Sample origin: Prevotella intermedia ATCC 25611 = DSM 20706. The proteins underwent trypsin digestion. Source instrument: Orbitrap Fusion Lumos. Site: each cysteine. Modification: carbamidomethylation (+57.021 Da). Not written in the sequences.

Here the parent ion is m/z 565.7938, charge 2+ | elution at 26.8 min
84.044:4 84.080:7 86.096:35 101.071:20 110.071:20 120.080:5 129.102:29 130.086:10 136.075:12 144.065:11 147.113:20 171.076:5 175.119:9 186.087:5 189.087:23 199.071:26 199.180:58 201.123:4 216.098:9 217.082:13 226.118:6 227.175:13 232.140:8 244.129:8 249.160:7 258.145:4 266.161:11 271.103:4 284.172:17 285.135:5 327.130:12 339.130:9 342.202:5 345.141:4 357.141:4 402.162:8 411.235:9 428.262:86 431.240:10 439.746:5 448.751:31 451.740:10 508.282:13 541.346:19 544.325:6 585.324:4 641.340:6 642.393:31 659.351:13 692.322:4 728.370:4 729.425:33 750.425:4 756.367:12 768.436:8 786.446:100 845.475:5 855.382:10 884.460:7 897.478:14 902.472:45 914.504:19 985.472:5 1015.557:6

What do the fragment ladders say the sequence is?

The precursor ion (m/z 565.7938, charge 2+) has a neutral mass of 1129.573 Da.

y ions, from the C-terminus, starting at water plus a proton (19.018):
y1 175.119: +156.101 = R
y2 232.140: +57.021 = G
y4 428.262: +196.122 = perhaps P + V (order unknown)
y5 541.346: +113.084 = L/I
y6 642.393: +101.047 = T
y7 729.425: +87.032 = S
y8 786.446: +57.021 = G
y9 914.504: +128.058 = Q
y10 1015.557: +101.053 = T
Delta (MH+ - last y): 115.02 = D

b ladder from the N-terminus, baseline proton = 1.007:
b2 217.082: +216.075 = perhaps D + T, or E + S (order unknown)
b3 345.141: +128.059 = Q
b4 402.162: +57.021 = G

So far the sequence reads DTQGSTL[196.122]GR, with masses in place of the unread parts. Read L as L or I.

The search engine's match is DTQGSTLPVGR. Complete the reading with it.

196.122 Da is PV, whose residues add up to 196.121.
The whole peptide comes to 1129.573 Da, against 1129.573 measured.

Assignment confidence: 99%
Assigned peaks: 175.119 [y1 +R], 232.140 [y2 +G], 428.262 [y4 +PV], 541.346 [y5 +L], 642.393 [y6 +T], 729.425 [y7 +S], 786.446 [y8 +G], 914.504 [y9 +Q], 1015.557 [y10 +T], 508.282 [y10(2+)], 217.082 [b2 +DT], 345.141 [b3 +Q], 402.162 [b4 +G], 411.235 [y4-NH3], 768.436 [y8-H2O], 897.478 [y9-NH3], 448.751 [y9-H2O(2+)], 199.071 [b2-H2O], 327.130 [b3-H2O], 189.087 [a2], 186.087 [QG internal], 84.044 [imm(Q-NH3)], 86.096 [imm(L/I)], 101.071 [imm(Q)]
Probable co-eluting peptide: LIDKDIFHK [z=2] - 147.113 [y1], 227.175 [b2], 284.172 [y2], 342.202 [b3], 431.240 [y3], 544.325 [y4], 585.324 [b5], 659.351 [y5], 845.475 [b7], 902.472 [y7]